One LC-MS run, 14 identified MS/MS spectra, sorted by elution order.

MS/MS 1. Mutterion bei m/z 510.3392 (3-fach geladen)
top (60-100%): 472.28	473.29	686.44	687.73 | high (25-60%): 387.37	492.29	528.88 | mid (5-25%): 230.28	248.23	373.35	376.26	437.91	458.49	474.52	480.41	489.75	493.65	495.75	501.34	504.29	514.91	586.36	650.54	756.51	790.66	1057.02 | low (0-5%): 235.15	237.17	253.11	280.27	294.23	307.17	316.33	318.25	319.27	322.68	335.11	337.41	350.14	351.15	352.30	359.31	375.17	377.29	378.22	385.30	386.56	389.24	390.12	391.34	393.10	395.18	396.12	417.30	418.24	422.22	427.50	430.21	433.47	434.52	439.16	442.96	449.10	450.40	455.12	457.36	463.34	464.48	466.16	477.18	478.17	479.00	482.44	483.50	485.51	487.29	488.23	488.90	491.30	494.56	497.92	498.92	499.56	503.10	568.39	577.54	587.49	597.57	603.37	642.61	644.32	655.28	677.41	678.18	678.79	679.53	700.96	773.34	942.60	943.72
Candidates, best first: {"(+229.16)-K(+229.16)GEK(+42.01)LPK(+229.16)": "99%"}
Formula: C62[13C]12H128N13[15N]3O17
Precursor mass error: +0.0 ppm
Bond coverage: 5 of 6
From protein: High mobility group nucleosome-binding domain-containing protein 4 (HMGN4, O00479)
Order not fixed by the main ion series: G2-E3
Fragment ions: 376.26 y1 | 377.29 y1 isotope | 387.37 b3++ | 472.28 b4++ or y6++ | 473.29 y2 | 504.29 precursor-H2O+++ | 528.88 b5++ | 586.36 y3 | 756.51 y4 | 942.60 y6

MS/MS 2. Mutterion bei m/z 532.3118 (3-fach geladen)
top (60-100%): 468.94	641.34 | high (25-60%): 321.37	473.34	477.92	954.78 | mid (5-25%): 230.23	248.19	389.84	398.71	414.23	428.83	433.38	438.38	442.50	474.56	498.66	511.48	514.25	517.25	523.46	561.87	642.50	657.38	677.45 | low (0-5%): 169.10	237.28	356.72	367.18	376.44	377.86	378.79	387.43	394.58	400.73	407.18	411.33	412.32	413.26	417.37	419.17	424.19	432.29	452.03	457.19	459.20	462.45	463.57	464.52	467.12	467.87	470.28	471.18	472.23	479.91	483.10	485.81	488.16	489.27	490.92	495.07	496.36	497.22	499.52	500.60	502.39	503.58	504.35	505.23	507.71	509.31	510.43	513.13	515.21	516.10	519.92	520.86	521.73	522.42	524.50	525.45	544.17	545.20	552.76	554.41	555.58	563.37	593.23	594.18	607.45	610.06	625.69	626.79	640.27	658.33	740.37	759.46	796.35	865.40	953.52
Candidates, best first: {"(+229.16)-PDPSK(+42.01)SAPAPK(+229.16)": "98%"}
Formula: C66[13C]8H121N15[15N]2O21
Precursor mass error: +0.2 ppm
Bond coverage: 4 of 10
From protein: Histone H2B type 3-B (H2BC26, Q8N257)
Order not fixed by the main ion series: P1-K5, S6-A7, P8-A9
Fragment ions: 321.37 y4++ | 376.44 y1 | 389.84 b5-H2O++ | 398.71 b5++ | 433.38 b6-H2O++ | 442.50 b6++ or b2 | 468.94 b7-H2O++ | 473.34 y2 | 477.92 b7++ | 511.48 a3 | 561.87 b9++ | 641.34 y4 | 642.50 y4 isotope | 954.78 b7

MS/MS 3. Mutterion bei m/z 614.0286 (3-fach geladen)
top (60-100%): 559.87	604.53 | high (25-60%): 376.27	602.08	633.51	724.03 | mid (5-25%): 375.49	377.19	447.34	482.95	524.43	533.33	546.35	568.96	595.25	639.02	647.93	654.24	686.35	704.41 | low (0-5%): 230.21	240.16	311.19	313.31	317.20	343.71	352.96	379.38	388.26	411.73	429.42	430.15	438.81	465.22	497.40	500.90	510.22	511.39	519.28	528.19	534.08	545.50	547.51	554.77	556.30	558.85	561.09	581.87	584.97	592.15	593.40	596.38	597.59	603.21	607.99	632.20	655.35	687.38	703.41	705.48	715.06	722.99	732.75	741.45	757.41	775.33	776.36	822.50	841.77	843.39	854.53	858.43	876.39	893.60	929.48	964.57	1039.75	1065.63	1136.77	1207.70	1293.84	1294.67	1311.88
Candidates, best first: {"(+229.16)-QAGPAPAAATAASK(+42.01)K(+229.16)": "99%"}
Formula: C75[13C]8H140N20[15N]2O24
Precursor mass error: +1.1 ppm
Bond coverage: 10 of 14
From protein: Death-inducer obliterator 1 (DIDO1, Q9BTC0)
Order not fixed by the main ion series: Q1-A5
Fragment ions: 317.20 y3++ | 352.96 y4++ | 376.27 y1 | 377.19 y1 isotope | 411.73 b7++ | 447.34 b8++ | 482.95 b9++ | 500.90 y8-H2O++ | 524.43 b10-H2O++ | 533.33 b10++ | 545.50 y9++ | 546.35 y2 | 547.51 y2 isotope | 559.87 b11-H2O++ | 568.96 b11++ | 584.97 y10-H2O++ | 595.25 b12-H2O++ | 604.53 b12++ | 633.51 y3 | 639.02 b13-H2O++ | 647.93 b13++ | 654.24 b5 | 655.35 b5 isotope | 686.35 y4-H2O | 687.38 y4-H2O isotope | 704.41 y4 | 705.48 y4 isotope | 724.03 b14-H2O++ | 775.33 y5 | 776.36 y5 isotope | 964.57 b9 | 1136.77 b11

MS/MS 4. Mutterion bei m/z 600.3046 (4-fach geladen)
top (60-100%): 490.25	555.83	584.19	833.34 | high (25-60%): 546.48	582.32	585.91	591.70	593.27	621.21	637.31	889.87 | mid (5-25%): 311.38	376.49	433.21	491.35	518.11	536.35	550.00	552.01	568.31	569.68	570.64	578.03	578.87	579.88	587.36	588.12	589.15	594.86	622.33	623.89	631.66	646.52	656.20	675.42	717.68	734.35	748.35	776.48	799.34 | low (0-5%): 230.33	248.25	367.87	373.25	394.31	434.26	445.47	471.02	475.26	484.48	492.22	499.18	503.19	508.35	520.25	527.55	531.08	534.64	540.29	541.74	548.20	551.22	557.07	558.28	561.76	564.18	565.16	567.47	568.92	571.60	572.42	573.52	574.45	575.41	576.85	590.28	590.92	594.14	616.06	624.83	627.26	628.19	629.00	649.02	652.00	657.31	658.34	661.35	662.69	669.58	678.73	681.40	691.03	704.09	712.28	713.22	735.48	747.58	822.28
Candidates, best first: {"(+229.16)-ELM(+15.99)THHVHTYGLIMGGSNR": "90%"}
Formula: C100[13C]4H165N30[15N]O30S2
Precursor mass error: +0.3 ppm
Bond coverage: 5 of 18
From protein: ATP-dependent RNA helicase DDX18 (DDX18, Q9NVP1)
Order not fixed by the main ion series: E1-G11, G16-R19
Fragment ions: 433.21 y4 | 434.26 y4 isotope | 490.25 y5 | 491.35 y5 isotope | 518.11 b11+++ | 555.83 b12+++ | 621.21 y6 | 622.33 y6 isotope | 637.31 b14+++ | 656.20 b15+++ | 734.35 y7 | 735.48 y7 isotope | 776.48 b11++ | 833.34 b12++ | 889.87 b13++

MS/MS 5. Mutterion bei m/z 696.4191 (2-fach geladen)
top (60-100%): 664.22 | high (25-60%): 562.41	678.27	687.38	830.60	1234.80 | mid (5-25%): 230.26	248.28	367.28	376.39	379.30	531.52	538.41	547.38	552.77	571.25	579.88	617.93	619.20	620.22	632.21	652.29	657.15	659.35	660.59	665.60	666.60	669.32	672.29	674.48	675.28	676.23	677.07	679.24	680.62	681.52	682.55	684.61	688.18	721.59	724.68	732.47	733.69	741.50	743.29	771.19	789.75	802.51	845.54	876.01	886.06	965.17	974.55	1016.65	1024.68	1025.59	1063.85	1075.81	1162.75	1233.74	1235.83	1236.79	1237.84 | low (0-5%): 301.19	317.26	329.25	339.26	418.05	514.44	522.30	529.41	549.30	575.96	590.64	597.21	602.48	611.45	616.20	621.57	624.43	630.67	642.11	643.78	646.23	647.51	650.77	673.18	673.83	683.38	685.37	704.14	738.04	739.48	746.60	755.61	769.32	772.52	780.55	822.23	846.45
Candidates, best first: {"(+229.16)-STEIK(+42.01)WK(+229.16)": "99%"}
Formula: C59[13C]8H108N12[15N]2O17
Precursor mass error: +0.8 ppm
Bond coverage: 5 of 6
From protein: Protein SET (SET, Q01105)
Order not fixed by the main ion series: T2-E3
Fragment ions: 317.26 b1 | 376.39 y1 | 529.41 b3-H2O | 538.41 y6++ | 547.38 b3 | 562.41 y2 | 660.59 b4 | 687.38 precursor-H2O++ | 732.47 y3 | 830.60 b5 | 845.54 y4 | 846.45 y4 isotope | 1016.65 b6 | 1075.81 y6

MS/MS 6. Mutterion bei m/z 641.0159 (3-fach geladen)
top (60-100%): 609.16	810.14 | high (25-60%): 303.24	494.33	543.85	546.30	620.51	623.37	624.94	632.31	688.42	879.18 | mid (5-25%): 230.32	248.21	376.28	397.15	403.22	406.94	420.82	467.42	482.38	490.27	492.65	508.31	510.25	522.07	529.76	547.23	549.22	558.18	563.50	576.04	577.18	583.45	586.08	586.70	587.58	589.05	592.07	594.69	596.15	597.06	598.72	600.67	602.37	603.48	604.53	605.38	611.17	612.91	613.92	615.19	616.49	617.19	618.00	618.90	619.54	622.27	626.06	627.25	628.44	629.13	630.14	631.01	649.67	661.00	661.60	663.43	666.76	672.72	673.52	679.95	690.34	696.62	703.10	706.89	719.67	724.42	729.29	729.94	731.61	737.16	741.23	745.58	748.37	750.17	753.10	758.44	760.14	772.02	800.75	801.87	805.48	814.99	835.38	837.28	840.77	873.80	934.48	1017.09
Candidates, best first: {"(+229.16)-RLEIVFVSSDQDQR": "99%"}
Formula: C80[13C]4H138N23[15N]O27
Precursor mass error: -0.5 ppm
Bond coverage: 8 of 13
From protein: Nucleoredoxin (NXN, Q6DKJ4)
Order not fixed by the main ion series: R1-E3, I4-V5, Q11-D12, Q13-R14
Fragment ions: 303.24 y2 | 420.82 b5++ | 482.38 b2-NH3 | 494.33 b6++ | 543.85 b7++ | 546.30 y4 | 547.23 y4 isotope | 628.44 b3 | 631.01 b9++ | 688.42 b10++ | 748.37 y6 | 810.14 b12++ | 835.38 y7 | 840.77 b5 | 934.48 y8

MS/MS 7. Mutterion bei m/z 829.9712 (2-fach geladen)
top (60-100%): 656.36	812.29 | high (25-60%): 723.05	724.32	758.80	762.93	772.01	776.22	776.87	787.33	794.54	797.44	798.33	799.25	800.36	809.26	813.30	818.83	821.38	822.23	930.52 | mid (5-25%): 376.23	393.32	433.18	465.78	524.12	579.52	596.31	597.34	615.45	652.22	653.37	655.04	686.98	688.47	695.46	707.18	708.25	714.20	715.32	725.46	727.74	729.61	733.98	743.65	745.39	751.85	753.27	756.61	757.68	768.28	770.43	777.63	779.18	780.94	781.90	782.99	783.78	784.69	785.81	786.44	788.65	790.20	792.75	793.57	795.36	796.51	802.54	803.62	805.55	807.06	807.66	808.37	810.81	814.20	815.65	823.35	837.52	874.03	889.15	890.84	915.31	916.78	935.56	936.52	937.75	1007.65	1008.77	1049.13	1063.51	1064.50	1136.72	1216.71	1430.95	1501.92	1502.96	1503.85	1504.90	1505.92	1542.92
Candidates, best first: {"(+229.16)-YMQAVIQYGK(+229.16)": "90%"}
Formula: C71[13C]8H125N15[15N]2O19S
Precursor mass error: +0.7 ppm
Bond coverage: 8 of 9
From protein: Peptidyl-prolyl cis-trans isomerase FKBP5 (FKBP5, Q13451)
Order not fixed by the main ion series: Y1-M2
Fragment ions: 376.23 y1 | 433.18 y2 | 524.12 b2 | 596.31 y3 | 652.22 b3 | 707.18 y4-NH3 | 723.05 b4 | 724.32 y4 | 725.46 y4 isotope | 837.52 y5 | 935.56 b6 | 936.52 y6 | 1007.65 y7 | 1063.51 b7

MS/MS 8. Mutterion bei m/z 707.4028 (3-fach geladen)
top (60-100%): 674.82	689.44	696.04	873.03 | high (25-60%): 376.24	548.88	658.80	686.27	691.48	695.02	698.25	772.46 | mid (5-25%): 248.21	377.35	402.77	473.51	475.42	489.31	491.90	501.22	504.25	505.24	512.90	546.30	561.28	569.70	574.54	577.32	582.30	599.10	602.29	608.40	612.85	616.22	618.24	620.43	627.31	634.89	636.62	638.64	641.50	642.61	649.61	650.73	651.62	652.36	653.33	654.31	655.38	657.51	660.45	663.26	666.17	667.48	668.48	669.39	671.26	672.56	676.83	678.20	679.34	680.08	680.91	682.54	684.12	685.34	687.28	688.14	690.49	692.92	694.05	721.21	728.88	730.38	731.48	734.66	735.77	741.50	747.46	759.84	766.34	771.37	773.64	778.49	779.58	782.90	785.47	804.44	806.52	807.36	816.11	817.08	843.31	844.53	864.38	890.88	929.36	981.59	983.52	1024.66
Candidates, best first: {"(+229.16)-GQILMPNIGYGSNK(+42.01)K(+229.16)": "99%"}
Formula: C89[13C]8H160N22[15N]2O26S
Precursor mass error: +0.0 ppm
Bond coverage: 10 of 14
From protein: Large ribosomal subunit protein eL32 (RPL32, P62910)
Order not fixed by the main ion series: G1-L4, P6-N7
Fragment ions: 376.24 y1 | 377.35 y1 isotope | 402.77 y5++ | 512.90 y7++ | 546.30 y2 | 548.88 b8++ | 577.32 b9++ | 641.50 b4 | 642.61 b4 isotope | 658.80 b10++ | 660.45 y3 | 674.82 y10++ | 747.46 y4 | 772.46 b5 | 773.64 b5 isotope | 804.44 y5 | 873.03 b14++ | 983.52 b7 | 1024.66 y7

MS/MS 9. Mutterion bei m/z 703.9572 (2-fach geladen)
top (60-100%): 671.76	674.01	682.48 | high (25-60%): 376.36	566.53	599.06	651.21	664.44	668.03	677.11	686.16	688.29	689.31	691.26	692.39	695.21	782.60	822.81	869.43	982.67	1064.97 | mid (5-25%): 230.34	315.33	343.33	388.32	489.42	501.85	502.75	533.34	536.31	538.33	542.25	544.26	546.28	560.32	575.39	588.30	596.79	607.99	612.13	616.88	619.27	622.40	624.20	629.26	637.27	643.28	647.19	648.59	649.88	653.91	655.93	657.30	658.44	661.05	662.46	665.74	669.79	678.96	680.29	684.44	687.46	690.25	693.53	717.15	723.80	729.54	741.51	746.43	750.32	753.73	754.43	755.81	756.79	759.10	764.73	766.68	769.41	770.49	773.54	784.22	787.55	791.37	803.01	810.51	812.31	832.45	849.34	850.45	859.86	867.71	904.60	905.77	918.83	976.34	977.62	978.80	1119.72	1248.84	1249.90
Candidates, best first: {"(+229.16)-ISNLIVLHLR": "90%"}
Formula: C62[13C]4H116N17[15N]O15
Precursor mass error: +1.9 ppm
Bond coverage: 8 of 9
From protein: DNA replication licensing factor MCM6 (MCM6, Q14566)
Order not fixed by the main ion series: L9-R10
Fragment ions: 315.33 a1 | 343.33 b1 | 538.33 y4 | 544.26 b3 | 637.27 y5 | 657.30 b4 | 658.44 b4 isotope | 695.21 precursor-H2O++ | 750.32 y6 | 770.49 b5 | 869.43 b6 | 977.62 y8 | 982.67 b7 | 1064.97 y9 | 1119.72 b8

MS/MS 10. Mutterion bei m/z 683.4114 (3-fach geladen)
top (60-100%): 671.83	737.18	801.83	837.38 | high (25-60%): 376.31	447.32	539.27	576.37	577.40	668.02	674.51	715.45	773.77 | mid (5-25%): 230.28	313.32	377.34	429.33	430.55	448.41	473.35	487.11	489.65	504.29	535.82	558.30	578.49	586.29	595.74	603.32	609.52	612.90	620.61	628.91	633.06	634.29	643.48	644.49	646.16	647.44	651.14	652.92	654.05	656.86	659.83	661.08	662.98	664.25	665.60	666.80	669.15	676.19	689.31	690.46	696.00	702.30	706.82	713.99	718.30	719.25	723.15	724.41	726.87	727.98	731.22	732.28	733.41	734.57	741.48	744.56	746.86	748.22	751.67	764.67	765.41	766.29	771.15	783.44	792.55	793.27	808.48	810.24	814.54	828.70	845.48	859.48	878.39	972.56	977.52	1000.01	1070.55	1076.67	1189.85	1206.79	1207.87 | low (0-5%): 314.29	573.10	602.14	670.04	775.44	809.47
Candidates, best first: {"(+229.16)-SFLSQGQVLK(+42.01)LEAK(+229.16)": "99%"}
Formula: C88[13C]8H160N20[15N]2O26
Precursor mass error: +2.0 ppm
Bond coverage: 8 of 13
From protein: ATP synthase peripheral stalk subunit OSCP, mitochondrial (ATP5PO, P48047)
Order not fixed by the main ion series: S1-Q5, G6-Q7
Fragment ions: 376.31 y1 | 377.34 y1 isotope | 429.33 y2-H2O | 447.32 y2 | 448.41 y2 isotope | 489.65 b7++ | 539.27 b8++ | 576.37 y3 | 595.74 b9++ | 628.91 y9++ | 689.31 y4 | 737.18 b11++ | 775.44 b5-NH3 | 801.83 b12++ | 837.38 b13++ | 859.48 y5 | 972.56 y6 | 977.52 b7 | 1076.67 b8

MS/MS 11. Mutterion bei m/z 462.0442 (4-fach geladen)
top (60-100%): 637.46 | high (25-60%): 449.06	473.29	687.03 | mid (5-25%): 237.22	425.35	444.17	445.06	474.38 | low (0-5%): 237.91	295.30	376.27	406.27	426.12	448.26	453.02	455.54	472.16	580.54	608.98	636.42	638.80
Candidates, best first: {"(+229.16)-RGVLLMLFGGVPK(+229.16)": "90%"}
Formula: C81[13C]8H151N19[15N]2O18S
Precursor mass error: +0.1 ppm
Bond coverage: 5 of 12
From protein: DNA replication licensing factor MCM6 (MCM6, Q14566)
Order not fixed by the main ion series: R1-F8
Fragment ions: 237.22 y2++ | 376.27 y1 | 425.35 b2-H2O | 473.29 y2 | 474.38 y2 isotope | 580.54 b8++ | 608.98 b9++ | 637.46 b10++ | 687.03 b11++

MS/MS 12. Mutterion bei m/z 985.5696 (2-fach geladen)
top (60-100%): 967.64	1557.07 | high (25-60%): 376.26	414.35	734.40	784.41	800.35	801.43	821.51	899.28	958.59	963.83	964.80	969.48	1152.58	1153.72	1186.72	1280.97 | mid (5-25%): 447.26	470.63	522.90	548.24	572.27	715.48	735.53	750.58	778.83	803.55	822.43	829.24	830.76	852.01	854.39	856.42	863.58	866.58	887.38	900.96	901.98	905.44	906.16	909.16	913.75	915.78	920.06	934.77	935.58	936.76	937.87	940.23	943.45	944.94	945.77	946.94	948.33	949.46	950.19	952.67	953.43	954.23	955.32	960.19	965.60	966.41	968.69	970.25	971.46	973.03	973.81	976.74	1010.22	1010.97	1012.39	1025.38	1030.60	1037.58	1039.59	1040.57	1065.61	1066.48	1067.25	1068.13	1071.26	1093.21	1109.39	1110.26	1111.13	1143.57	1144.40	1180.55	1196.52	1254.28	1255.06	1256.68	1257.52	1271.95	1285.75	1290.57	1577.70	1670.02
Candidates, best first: {"(+229.16)-ALPGMGTTIDVILINGR": "99%"}
Formula: C84[13C]4H153N22[15N]O25S
Precursor mass error: +0.7 ppm
Bond coverage: 8 of 16
From protein: Eukaryotic translation initiation factor 5B (EIF5B, O60841)
Order not fixed by the main ion series: P3-M5, G6-T8, L13-R17
Fragment ions: 414.35 b2 | 572.27 y5 | 784.41 y7 | 899.28 y8 | 958.59 b8 | 976.74 precursor-H2O++ | 1186.72 b10 | 1271.95 y12 | 1285.75 b11 | 1557.07 y15 | 1670.02 y16

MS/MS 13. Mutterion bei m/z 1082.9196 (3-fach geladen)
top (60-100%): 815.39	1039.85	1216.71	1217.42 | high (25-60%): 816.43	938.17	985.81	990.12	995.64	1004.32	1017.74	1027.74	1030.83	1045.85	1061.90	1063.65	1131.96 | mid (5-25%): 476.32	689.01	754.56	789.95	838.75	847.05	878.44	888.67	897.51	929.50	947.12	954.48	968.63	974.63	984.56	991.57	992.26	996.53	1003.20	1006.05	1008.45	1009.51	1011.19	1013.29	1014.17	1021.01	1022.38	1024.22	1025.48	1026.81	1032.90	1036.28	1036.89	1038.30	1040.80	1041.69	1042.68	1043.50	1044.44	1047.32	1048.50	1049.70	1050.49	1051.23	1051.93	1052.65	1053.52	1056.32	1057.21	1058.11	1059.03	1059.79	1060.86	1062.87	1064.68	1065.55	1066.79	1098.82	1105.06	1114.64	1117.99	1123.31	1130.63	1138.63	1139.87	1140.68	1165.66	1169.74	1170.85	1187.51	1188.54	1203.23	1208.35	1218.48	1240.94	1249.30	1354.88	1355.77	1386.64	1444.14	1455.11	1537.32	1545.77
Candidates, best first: {"(+229.16)-VPHSLDLSSPNMANTVNAALK(+42.01)PLETLSR": "99%"}
Formula: C138[13C]4H237N38[15N]O45S
Precursor mass error: +2.7 ppm
Bond coverage: 14 of 27
From protein: E3 ubiquitin-protein ligase HUWE1 (HUWE1, Q7Z6Z7)
Order not fixed by the main ion series: V1-D6, P10-M12, P22-E24, T25-R28
Fragment ions: 476.32 y4 | 689.01 b11++ or y19-H2O+++ | 754.56 b12++ | 789.95 b13++ | 815.39 y7 | 816.43 y7 isotope | 847.05 b14++ | 878.44 b6 | 888.67 b15-H2O++ | 897.51 b15++ | 938.17 b16-H2O++ | 947.12 b16++ | 968.63 y8-NH3 | 985.81 y8 | 991.57 b7 | 1004.32 b17++ | 1030.83 b18-H2O++ | 1039.85 b18++ | 1041.69 y19++ | 1098.82 y9 | 1131.96 b20++ | 1165.66 b9 | 1169.74 y10 | 1170.85 y10 isotope | 1216.71 b21++ | 1240.94 y11 | 1354.88 y12 | 1355.77 y12 isotope | 1386.64 b24++

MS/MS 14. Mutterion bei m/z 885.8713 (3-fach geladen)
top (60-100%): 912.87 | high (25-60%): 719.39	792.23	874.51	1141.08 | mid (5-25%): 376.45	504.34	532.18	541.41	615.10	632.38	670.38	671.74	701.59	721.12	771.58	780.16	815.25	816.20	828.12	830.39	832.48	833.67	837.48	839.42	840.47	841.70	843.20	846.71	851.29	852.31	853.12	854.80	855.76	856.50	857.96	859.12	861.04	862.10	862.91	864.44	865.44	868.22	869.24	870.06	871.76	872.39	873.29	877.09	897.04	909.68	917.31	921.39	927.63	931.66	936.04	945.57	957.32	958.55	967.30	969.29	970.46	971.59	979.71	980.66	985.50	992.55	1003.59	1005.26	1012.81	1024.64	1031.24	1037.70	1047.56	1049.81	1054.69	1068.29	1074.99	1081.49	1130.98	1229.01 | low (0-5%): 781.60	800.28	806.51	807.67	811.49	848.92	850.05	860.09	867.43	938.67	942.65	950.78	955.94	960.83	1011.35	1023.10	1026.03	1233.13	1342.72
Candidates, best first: {"(+229.16)-LLQQQQLFLQLQILSQQK(+229.16)": "90%"}
Formula: C116[13C]8H209N29[15N]2O32
Precursor mass error: +1.2 ppm
Bond coverage: 10 of 17
From protein: Myocardin-related transcription factor B (MRTFB, Q9ULH7)
Order not fixed by the main ion series: L1-Q5, Q6-L7, F8-L9, Q10-L11
Fragment ions: 504.34 y2 | 541.41 b7++ | 632.38 y3 | 671.74 b9++ | 719.39 y4 | 792.23 b11++ | 832.48 y5 | 833.67 y5 isotope | 840.47 b5 | 856.50 b12++ | 912.87 b13++ | 927.63 y6-H2O | 945.57 y6 | 969.29 b14++ | 1012.81 b15++ | 1141.08 b17++

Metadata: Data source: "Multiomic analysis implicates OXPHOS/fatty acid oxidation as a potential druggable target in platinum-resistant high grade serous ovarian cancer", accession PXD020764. Source species: Homo sapiens. Paired high grade serous ovarian cancer cell lines taken from three patients before and after acquiring platinum resistance were treated with carboplatin (8 and 24 hours) or vehicle, in biological triplicate, and profiled by multiomics to find pathways linked to resistance. These runs are the acetylome of the cell lines, multiplexed as six TMT-10plex groups, each with a pooled bridge channel. Conditions of this sample: material: cells; health: high grade serous ovarian cancer; extract: acetyl-lysine peptide enrichment (acetylome); multiplexed conditions: cell line pairs (platinum-sensitive and resistant), carboplatin 8 h, 24 h or vehicle, plus bridge channel. Peptides were generated by digestion with trypsin. The mass spectrometer used was Orbitrap Fusion, with CID as the fragmentation method. The fragment scans are low resolution (about ±0.5 m/z).